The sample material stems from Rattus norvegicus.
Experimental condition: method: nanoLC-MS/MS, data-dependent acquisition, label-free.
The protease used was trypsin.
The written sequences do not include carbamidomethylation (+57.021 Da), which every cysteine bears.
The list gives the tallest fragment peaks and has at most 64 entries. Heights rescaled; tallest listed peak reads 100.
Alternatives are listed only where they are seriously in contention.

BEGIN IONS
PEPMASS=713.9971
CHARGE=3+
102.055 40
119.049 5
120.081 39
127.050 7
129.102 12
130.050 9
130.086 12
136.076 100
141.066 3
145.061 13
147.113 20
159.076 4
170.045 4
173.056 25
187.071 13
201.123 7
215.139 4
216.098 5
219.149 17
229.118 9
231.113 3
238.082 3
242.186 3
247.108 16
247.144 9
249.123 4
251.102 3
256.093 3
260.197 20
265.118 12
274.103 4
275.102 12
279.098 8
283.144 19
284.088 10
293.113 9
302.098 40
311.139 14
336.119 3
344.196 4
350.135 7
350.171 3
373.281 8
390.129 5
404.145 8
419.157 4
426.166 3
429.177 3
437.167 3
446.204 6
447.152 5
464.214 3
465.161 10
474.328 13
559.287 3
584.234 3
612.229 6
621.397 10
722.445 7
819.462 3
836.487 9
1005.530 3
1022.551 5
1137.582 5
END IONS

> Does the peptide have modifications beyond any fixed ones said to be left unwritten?
No, there is none to report.

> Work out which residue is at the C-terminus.
Residue: lysine (K).

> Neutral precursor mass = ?
2138.969 Da, where the mass equals 3 times (m/z − 1.00728).

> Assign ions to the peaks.
147.113 (y1 +K), 260.197 (y2 +L), 373.281 (y3 +I), 474.328 (y4 +T), 621.397 (y5 +F), 722.445 (y6 +T), 836.487 (y7 +N), 1022.551 (y9 +GE), 1137.582 (y10 +D), 173.056 (b2 +DG), 302.098 (b3 +E), 465.161 (b4 +Y), 612.229 (b5 +F), 129.102 (y1-H2O), 130.086 (y1-NH3), 242.186 (y2-H2O), 819.462 (y7-NH3), 1005.530 (y9-NH3), 284.088 (b3-H2O), 447.152 (b4-H2O), 145.061 (a2), 274.103 (a3), 437.167 (a4), 584.234 (a5), 159.076 (int GE-CO), 187.071 (int GE), 201.123 (int VE-CO), 215.139 (int TI), 216.098 (int NT), 219.149 (int FV-CO), 229.118 (int VE), 231.113 (int TF-H2O), 247.144 (int FV), 249.123 (int TF), 251.102 (int YD-CO), 265.118 (int EY-CO), 275.102 (int EY-H2O), 279.098 (int YD), 283.144 (int YF-CO), 293.113 (int EY), 311.139 (int YF), 336.119 (int YDG), 350.135 (int GEY), 350.171 (int TFT), 464.214 (int NTFT), 102.055 (immonium E), 120.081 (immonium F), 136.076 (immonium Y)

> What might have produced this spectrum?
DGEYFVEYDGENTFTILK (0.99)

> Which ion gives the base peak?
At m/z 136.076 the ion is immonium Y, which denotes the immonium ion of tyrosine.

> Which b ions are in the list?
b2, b3, b4 and b5.